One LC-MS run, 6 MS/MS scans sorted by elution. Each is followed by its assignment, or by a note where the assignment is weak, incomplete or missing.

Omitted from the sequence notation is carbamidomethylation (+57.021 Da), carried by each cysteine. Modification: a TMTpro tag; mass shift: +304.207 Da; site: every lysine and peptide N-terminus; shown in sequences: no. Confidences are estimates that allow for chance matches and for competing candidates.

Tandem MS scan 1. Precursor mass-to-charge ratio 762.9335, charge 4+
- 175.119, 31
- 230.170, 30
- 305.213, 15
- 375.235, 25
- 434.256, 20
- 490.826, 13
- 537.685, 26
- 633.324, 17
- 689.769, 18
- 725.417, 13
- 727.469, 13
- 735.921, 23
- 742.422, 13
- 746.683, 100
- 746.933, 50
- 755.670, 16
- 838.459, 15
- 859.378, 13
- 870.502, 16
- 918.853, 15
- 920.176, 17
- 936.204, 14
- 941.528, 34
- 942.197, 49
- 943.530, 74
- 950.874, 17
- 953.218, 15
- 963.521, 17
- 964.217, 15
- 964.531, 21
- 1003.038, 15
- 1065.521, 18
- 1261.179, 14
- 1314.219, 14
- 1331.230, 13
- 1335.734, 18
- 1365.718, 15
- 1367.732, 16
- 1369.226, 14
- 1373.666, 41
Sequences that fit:
1. ELKPTKPM(+15.99)QFLGDEETVR isolated at M+2 - 55%
2. ELKPTKP(+15.99)MQFLGDEETVR isolated at M+2 - 5%
3. ELKP(+15.99)TKPMQFLGDEETVR isolated at M+2 - 5%
The fragments leave the site open.
Identified fragments for the leading candidate: 175.119: y1, 375.235: y3, 633.324: y5, 1065.521: y9, 434.256: b1, 1373.666: y12-64, 305.213: tag ion

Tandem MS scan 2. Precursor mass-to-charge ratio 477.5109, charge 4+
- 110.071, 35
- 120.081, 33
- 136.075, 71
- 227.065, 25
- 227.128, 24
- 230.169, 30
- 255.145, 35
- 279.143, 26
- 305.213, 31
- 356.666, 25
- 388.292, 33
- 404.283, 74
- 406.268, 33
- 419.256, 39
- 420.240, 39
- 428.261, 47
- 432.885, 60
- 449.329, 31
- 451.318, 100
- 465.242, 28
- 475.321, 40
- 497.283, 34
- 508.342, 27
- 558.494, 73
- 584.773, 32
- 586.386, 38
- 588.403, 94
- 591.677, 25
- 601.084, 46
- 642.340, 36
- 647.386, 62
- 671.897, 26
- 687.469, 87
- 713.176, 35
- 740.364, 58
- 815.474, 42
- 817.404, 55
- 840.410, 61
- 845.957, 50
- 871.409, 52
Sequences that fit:
1. VALVYGQMNEPPGAR isolated at M+1 - 99%
Identified fragments: 497.283: y5, 740.364: y7, 871.409: y8, 404.283: b1, 475.321: b2, 588.403: b3, 687.469: b4, 136.075: Imm-Y, 305.213: tag ion

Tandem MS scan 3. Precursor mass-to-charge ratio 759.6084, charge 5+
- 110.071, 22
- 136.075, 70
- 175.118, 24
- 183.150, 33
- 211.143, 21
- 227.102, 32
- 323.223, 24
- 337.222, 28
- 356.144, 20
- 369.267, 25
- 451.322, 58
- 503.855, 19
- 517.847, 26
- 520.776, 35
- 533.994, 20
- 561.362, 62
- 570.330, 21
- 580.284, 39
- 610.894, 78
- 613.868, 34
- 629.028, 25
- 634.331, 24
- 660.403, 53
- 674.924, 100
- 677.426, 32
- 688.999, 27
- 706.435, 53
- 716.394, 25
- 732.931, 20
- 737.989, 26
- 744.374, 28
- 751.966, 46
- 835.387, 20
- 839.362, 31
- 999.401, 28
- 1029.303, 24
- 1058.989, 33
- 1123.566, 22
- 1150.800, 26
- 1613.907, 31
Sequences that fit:
1. KPSLSVQPGPIVAPEETLTLQCGSDAGYNR isolated at M+1 - 90%
Identified fragments: 175.118: y1, 580.284: y5, 839.362: y8, 999.401: y9, 369.267: b1^2, 517.847: b4^2, 561.362: b5^2, 610.894: b6^2, 674.924: b7^2, 751.966: b9^2, 356.144: int. PEE, 136.075: Imm-Y

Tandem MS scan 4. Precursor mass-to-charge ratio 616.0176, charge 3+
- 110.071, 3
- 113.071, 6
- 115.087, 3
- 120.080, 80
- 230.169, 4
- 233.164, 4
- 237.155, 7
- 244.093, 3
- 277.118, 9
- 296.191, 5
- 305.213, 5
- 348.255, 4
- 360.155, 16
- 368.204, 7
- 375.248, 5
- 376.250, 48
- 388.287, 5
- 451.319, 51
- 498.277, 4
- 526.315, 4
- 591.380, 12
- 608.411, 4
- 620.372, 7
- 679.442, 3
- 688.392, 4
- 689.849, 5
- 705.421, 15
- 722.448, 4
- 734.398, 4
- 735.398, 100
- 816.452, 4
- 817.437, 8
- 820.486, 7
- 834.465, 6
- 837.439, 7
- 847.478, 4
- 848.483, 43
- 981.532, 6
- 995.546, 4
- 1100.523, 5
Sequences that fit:
1. APFDLFENR(+0.98)K - 90%
Identified fragments: 451.319: y1, 722.448: y3, 376.250: b1, 620.372: b3, 735.398: b4, 848.483: b5, 995.546: b6, 591.380: y2-17, 296.191: y2-17^2, 705.421: y3-17, 834.465: y4-17, 981.532: y5-17, 689.849: b9-17^2, 348.255: a1, 820.486: a5, 244.093: int. EN, 277.118: int. FE, 360.155: int. PFD, 120.080: Imm-F, 305.213: tag ion

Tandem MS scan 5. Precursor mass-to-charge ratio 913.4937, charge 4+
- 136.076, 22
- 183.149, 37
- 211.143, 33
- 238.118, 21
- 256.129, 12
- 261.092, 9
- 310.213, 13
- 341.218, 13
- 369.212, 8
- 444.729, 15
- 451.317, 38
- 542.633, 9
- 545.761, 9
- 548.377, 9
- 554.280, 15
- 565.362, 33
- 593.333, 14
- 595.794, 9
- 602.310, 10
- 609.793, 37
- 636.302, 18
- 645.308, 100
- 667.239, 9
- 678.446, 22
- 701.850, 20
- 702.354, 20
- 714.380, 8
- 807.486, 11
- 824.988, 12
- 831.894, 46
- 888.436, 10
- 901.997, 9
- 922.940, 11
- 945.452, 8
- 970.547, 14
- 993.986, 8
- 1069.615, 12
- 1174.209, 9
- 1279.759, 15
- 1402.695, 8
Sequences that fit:
1. HLEGM(+15.99)SDQAIMELNLPTGIPIVYELNK isolated at M+1 - 95%
Identified fragments: 451.317: y1, 565.362: y2, 678.446: y3, 807.486: y4, 970.547: y5, 1069.615: y6, 1279.759: y8, 444.729: b5^2, 545.761: b7^2, 609.793: b8^2, 645.308: b9^2, 1402.695: b10, 701.850: b10^2, 831.894: b12^2, 888.436: b13^2, 945.452: b14^2, 636.302: b9-18^2, 183.149: int. LP-28, 211.143: int. LP, 238.118: int. PTG-18, 256.129: int. PTG, 261.092: int. ME, 310.213: int. PIV, 341.218: int. LNL, 369.212: int. LPTG, 136.076: Imm-Y, 702.354: b10^2 isotope

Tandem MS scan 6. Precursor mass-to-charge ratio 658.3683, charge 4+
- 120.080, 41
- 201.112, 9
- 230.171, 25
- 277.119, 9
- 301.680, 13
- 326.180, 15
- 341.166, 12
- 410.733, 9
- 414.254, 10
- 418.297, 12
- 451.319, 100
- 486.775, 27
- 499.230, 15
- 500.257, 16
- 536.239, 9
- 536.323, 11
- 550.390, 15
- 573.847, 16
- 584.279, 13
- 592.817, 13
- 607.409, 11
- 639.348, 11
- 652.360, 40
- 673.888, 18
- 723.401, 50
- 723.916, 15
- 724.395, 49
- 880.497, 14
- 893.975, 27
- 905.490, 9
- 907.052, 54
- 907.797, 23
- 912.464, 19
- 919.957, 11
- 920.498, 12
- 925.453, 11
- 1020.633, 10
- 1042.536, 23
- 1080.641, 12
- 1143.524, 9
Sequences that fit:
1. FAEAFEAIPRALAEN(+0.98)SGVK isolated at M+1 - 70%
Identified fragments: 451.319: y1, 550.390: y2, 607.409: y3, 723.916: y11^2, 880.497: y14^2, 652.360: b3, 723.401: b4, 920.498: y6-18, 120.080: Imm-F

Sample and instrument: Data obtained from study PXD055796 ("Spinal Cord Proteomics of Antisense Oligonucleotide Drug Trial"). The analysed material came from Homo sapiens. Recorded for this sample: run type: fraction series; material: spinal cord tissue; extract: high-pH reversed-phase peptide fraction; fraction: 05. Digestion was done with trypsin. Precursors were fragmented using HCD; instrument: Orbitrap Astral.